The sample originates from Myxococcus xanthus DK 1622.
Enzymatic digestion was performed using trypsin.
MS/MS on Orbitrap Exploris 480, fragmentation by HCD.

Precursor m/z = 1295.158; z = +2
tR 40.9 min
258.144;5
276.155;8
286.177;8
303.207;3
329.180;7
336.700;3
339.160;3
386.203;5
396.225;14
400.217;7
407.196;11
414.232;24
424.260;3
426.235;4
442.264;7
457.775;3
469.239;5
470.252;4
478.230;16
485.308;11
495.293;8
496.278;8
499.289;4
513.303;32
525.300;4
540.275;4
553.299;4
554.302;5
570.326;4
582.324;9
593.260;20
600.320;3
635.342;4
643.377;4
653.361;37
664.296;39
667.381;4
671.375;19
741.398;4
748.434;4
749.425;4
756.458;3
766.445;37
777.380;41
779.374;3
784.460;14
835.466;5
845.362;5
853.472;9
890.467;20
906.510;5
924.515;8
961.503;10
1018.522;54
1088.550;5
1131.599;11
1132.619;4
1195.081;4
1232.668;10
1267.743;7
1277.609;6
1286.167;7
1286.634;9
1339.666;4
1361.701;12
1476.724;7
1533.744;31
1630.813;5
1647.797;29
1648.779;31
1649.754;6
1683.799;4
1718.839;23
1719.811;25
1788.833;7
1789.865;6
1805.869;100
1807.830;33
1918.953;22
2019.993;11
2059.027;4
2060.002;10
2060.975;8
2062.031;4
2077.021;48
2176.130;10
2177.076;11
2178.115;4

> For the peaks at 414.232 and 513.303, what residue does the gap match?
Observed 99.071, residue mass 99.068, matched to valine (V).

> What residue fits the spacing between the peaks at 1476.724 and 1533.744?
Taking the difference yields 57.020, in agreement with glycine (G), residue mass 57.021.

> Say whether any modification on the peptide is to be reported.
No reportable modification.

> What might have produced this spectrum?
AITQVGTISANGDETIGAIIADAMEK (prob. 99%)

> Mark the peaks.
258.144 → y(2)-H2O
276.155 → y(2)
286.177 → b(3)
329.180 → internal-TQV
386.203 → internal-TQVG
396.225 → b(4)-H2O
407.196 → y(3)
414.232 → b(4)
442.264 → internal-ITQV
478.230 → y(4)
485.308 → a(5)
495.293 → b(5)-H2O
496.278 → b(5)-NH3
513.303 → b(5)
553.299 → b(6)-NH3
570.326 → b(6)
593.260 → y(5)
643.377 → a(7)
653.361 → b(7)-H2O
664.296 → y(6)
671.375 → b(7)
756.458 → a(8)
766.445 → b(8)-H2O
777.380 → y(7)
784.460 → b(8)
853.472 → b(9)-H2O
890.467 → y(8)
924.515 → b(10)-H2O
961.503 → y(9)
1018.522 → y(10)
1088.550 → y(22)++
1131.599 → y(11)
1232.668 → y(12)
1286.167 → prec-H2O++
1286.634 → prec-NH3++
1339.666 → b(14)-H2O
1361.701 → y(13)
1476.724 → y(14)
1533.744 → y(15)
1647.797 → y(16)
1718.839 → y(17)
1788.833 → y(18)-NH3
1805.869 → y(18)
1918.953 → y(19)
2019.993 → y(20)
2059.027 → y(21)-H2O
2060.002 → y(21)-NH3
2077.021 → y(21)

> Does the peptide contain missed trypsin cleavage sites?
Count: 0.

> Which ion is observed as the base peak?
Assignment for m/z 1805.869: y(18), i.e. the last 18 residues (SANGDETIGAIIADAMEK), charge 1+.

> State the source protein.
Chaperonin GroEL 1 (groEL1, Q1D3Y5), residues 143 to 168.